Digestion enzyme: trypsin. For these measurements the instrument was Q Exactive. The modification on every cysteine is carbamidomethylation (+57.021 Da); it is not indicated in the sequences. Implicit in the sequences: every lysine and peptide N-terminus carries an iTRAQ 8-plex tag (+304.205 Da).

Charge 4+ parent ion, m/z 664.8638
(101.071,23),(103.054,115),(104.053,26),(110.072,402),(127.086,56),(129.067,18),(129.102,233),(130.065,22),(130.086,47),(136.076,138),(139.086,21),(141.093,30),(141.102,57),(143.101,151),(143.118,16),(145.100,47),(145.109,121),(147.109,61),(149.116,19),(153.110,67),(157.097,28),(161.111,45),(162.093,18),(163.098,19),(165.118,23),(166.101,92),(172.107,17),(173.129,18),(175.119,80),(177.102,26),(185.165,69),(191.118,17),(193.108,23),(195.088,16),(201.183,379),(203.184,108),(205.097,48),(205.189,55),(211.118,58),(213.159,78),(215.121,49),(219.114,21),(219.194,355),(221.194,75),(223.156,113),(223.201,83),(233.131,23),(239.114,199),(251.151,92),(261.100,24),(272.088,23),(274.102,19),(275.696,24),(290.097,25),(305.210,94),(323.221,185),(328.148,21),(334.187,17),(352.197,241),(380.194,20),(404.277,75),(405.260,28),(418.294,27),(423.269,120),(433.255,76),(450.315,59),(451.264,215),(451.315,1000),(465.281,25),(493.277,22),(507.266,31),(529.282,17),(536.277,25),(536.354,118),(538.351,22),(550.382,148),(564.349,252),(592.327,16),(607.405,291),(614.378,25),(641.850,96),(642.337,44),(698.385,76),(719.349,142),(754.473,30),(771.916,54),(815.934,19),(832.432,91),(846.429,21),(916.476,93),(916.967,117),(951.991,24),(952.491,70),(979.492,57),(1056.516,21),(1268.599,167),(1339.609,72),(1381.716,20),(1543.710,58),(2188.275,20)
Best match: VLTHIPDSDLFSSDAFGVK (almost certain)
Modified residues: only the fixed ones | Calculated mass: 2655.4369 Da | Error: -4.1 ppm | Explained intensity: 33% | Bond coverage: 10 of 18 | Precursor neutral mass: 2655.426 Da
Fragment matches: y1+ at 451.315 | y2+ at 550.382 | y2++ at 275.696 | y3+ at 607.405 | y4+ at 754.473 | y13++ at 846.429 | b1+ at 404.277 | b9++ at 641.850 | b10++ at 698.385 | b11++ at 771.916 | b14++ at 916.476 | b15++ at 951.991 | int SSD-H2O at 272.088 | int SDA at 274.102 | int SSD at 290.097 | int LTH-H2O at 334.187 | int LTH at 352.197 | int LTHI at 465.281 | Imm-H at 110.072 | tag ion at 305.210